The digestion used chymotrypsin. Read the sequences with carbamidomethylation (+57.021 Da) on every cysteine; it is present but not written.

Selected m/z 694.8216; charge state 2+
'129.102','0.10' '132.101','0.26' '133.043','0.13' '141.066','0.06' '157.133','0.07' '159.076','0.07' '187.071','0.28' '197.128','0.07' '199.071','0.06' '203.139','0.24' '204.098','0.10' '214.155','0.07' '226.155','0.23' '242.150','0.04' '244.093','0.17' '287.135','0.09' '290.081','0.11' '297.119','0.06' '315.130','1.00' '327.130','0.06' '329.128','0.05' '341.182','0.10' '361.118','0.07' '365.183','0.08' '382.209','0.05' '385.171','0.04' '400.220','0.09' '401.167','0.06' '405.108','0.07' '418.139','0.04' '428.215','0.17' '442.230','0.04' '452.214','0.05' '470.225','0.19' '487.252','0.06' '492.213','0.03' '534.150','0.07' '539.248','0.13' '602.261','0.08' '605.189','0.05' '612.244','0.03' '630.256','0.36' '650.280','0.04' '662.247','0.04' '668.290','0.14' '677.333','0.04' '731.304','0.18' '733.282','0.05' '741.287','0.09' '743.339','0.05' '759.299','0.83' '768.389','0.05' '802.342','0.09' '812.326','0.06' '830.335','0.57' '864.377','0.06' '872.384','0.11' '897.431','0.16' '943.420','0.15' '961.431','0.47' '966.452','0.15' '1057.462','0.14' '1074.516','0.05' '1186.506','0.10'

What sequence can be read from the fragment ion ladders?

For precursor m/z 694.8216 and charge 2+: neutral mass 1387.629 Da.

y series | from C-terminus | start H2O + H+ (19.018):
y1 132.101: +113.083 = L/I
y2 203.139: +71.038 = A
y4 492.213: +289.074 = maybe C(+57.02) + E; order not shown
y? 864.377: +372.164 = perhaps W + W
y? 961.431: +97.054 = P
y? 1074.516: +113.085 = L/I
MH+ - last y ion: 314.12 = maybe Q + W; order not shown

From the N-terminus, the b series, with one proton (1.007) as its origin:
b? 187.071: +186.064 = maybe W, or A + D, or E + G; order not shown
b? 315.130: +128.059 = Q
b? 428.215: +113.085 = L/I
b? 768.389: +340.174 = residues not identified by this step
b? 897.431: +129.042 = E
b? 1057.462: +160.031 = C(+57.02)
b? 1186.506: +129.044 = E
The gap from the last b ion to the whole peptide (MH+, less water) is 184.12, which corresponds to maybe A + L/I; order not shown

Joining the ladders at b 768.389 and y 864.377: 243.12 = maybe D + K, or R + S; order not shown

From these steps alone: [gap 186.064]QLP[gap 243.12]ECEAL. L stands for leucine or isoleucine, which have the same mass.

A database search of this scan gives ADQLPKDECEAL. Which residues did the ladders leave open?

Gap 186.064 -> AD (186.064)
Gap 243.12 -> KD (243.122)
Calculated mass 1387.629 Da; observed 1387.629 Da.

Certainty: 0.99
Annotated peaks: {"315.130": "b(3)", "759.299": "internal-PKDECE", "961.431": "y(8)", "630.256": "internal-PKDEC", "187.071": "b(2)", "132.101": "y(1)", "203.139": "y(2)", "470.225": "internal-PKDE", "428.215": "b(4)", "897.431": "b(8)", "943.420": "y(8)-H2O", "1057.462": "b(9)", "133.043": "imm(C(cam))", "1186.506": "b(10)", "341.182": "internal-PKD", "400.220": "a(4)", "287.135": "a(3)", "159.076": "a(2)", "361.118": "internal-CEA", "534.150": "internal-DECE", "405.108": "internal-DEC", "297.119": "b(3)-H2O", "864.377": "y(7)", "1074.516": "y(9)", "768.389": "b(7)", "492.213": "y(4)"}